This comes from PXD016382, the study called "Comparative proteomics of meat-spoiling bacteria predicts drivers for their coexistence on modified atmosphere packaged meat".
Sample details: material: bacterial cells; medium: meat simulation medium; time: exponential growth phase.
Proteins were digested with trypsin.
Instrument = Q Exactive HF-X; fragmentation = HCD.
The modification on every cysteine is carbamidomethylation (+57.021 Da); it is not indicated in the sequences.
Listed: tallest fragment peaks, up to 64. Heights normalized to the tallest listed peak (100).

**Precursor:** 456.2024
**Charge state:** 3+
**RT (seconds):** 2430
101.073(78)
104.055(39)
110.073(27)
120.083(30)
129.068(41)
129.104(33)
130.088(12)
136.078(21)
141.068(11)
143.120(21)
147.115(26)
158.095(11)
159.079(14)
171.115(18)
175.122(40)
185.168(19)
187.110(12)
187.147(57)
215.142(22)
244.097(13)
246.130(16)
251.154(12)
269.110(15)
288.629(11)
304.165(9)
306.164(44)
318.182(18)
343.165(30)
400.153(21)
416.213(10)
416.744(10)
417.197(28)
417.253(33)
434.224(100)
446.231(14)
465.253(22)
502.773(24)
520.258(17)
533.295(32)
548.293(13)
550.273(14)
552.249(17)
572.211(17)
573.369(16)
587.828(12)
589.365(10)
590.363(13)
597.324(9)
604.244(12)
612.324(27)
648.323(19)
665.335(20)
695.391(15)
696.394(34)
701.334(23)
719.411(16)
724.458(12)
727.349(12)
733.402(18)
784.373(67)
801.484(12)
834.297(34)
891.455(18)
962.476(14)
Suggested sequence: MMHGFN[Deamidated]DVQMR (prob. 98%)
Mods: deamidation on N6
Molecular formula: C56H87N17O17S3
Calculated monoisotopic mass: 1365.5628 Da
Explained intensity: 37%
Protein: Component of an iron-sulfur oxidase (lutB, A0A1D2KNF7)
Protein positions: 396-406
Species: Brochothrix thermosphacta
Observed mass: 1365.585 Da
Order not shown by the fragments: M1-H3, G4-F5
Ion assignments: {"434.224": "y3", "101.073": "immonium Q", "306.164": "y2", "175.122": "y1", "104.055": "immonium M", "834.297": "b7", "533.295": "y4", "120.083": "immonium F", "343.165": "int DVQ", "417.197": "y3-NH3", "110.073": "immonium H", "400.153": "b3", "648.323": "y5", "604.244": "b5", "158.095": "y1-NH3", "416.213": "y3-H2O"}